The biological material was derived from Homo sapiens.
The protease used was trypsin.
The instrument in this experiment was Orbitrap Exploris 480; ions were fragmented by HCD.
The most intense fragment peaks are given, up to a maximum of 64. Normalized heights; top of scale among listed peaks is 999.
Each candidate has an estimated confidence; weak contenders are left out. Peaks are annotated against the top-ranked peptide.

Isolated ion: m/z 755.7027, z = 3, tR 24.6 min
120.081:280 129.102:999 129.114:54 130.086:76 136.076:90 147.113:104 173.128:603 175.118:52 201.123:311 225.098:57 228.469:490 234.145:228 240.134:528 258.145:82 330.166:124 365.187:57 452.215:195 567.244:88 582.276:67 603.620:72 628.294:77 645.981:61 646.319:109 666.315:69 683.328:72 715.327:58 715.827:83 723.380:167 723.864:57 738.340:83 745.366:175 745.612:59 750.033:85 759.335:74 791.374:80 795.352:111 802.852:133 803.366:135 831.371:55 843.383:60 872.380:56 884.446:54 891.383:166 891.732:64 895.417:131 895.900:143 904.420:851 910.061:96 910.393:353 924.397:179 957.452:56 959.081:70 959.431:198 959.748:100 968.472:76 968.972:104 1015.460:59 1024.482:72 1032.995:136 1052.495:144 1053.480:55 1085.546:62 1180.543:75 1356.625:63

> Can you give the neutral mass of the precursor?
2264.086 Da, the result of (m/z minus 1.00728) times 3.

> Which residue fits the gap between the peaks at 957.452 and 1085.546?
The two peaks differ by 128.094; this matches lysine (K), residue mass 128.095.

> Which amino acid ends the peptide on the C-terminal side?
That is lysine (K).

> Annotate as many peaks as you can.
ion	m/z
y1-18	129.10
y1-17	130.09
y1	147.11
a2	173.13
b2	201.12
y2	234.15
int(EK-18)	240.13
int(EK)	258.15
b3	330.17
y3	365.19
y4	452.22
y5	567.24
int(PEGSEK)	628.29
y17^3	645.98
y11-17^2	646.32
y6	666.32
precursor-17^3	750.03
y14^2	791.37
y7	795.35
y16-18^2	895.42
y16-17^2	895.90
y16^2	904.42
y8	924.40
b9	957.45
y17^2	968.47
y17^2 M+1	968.97
y18-17^2	1024.48
y18^2	1033.00
y9	1052.50
b10	1085.55
y10	1180.54

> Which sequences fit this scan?
SLEKPEGSEKQKEEVDSMSK [0.99]